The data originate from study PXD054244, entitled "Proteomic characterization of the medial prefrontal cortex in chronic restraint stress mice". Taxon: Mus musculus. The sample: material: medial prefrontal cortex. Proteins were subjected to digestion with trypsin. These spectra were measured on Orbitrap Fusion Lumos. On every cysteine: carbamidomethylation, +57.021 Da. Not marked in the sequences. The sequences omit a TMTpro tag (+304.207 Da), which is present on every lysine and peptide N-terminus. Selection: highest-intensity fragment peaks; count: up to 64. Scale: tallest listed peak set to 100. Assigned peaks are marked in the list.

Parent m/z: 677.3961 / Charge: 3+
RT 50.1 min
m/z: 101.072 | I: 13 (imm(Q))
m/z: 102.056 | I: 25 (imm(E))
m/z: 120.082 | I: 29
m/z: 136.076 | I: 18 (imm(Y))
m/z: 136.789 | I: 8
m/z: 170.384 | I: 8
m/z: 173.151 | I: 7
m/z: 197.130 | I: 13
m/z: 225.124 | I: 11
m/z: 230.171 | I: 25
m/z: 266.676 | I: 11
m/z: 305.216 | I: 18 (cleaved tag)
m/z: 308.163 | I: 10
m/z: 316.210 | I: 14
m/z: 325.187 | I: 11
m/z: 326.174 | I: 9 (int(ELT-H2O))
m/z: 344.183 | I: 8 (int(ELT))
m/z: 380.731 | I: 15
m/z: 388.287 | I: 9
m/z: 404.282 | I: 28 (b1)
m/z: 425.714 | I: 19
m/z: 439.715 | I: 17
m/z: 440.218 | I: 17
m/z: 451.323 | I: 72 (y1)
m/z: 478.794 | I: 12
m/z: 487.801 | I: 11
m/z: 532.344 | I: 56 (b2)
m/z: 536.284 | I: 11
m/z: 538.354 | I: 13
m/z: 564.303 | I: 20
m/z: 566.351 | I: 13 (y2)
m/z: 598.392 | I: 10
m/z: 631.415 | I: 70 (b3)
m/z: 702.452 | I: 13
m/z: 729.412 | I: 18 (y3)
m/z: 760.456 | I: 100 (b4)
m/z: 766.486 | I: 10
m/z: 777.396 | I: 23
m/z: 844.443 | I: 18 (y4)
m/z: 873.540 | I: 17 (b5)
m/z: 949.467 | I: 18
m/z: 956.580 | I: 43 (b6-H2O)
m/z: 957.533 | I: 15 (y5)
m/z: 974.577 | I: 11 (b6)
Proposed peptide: VQVELTVLDYDK
Probability correct: 99%
Not ruled out: none found
Modified residues: only the fixed ones | Molecular formula: C80[13C]14H154N16[15N]4O28 | Monoisotopic mass: 2029.1593 Da | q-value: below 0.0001 | Protein: Synaptotagmin-5 (Syt5, Q9R0N5) | Protein positions: 322-333